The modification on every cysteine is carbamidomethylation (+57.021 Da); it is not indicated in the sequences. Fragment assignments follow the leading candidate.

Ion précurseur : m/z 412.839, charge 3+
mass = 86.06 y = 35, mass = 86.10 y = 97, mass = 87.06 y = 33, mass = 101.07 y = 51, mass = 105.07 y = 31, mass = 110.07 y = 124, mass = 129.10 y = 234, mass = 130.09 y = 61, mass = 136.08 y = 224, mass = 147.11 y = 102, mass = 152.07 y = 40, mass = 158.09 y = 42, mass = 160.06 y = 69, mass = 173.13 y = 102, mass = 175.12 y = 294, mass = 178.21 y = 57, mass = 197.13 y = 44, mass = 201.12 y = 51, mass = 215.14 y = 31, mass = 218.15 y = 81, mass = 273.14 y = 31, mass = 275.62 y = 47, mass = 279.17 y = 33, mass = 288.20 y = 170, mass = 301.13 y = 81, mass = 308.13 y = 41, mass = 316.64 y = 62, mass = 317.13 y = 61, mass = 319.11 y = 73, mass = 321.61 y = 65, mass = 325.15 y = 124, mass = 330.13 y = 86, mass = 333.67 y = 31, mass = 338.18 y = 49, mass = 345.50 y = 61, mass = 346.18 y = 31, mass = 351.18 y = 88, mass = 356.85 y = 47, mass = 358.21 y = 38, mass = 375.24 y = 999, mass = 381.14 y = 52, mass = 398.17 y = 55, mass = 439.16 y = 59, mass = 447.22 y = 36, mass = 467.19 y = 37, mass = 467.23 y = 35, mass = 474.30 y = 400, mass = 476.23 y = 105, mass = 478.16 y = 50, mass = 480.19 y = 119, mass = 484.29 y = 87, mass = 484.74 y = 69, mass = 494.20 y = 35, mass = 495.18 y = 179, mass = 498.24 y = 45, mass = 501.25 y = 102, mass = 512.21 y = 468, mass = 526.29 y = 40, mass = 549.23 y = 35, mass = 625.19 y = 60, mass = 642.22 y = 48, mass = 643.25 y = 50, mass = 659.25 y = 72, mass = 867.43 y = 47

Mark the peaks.
175.12 y1 +R, 288.20 y2 +I, 375.24 y3 +S, 474.30 y4 +V, 158.09 y1-NH3, 358.21 y3-NH3, 439.16 a3, 86.10 imm(L/I)

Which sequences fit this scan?
(ac)-S(ph)EKS(ph)EVSIR, 99%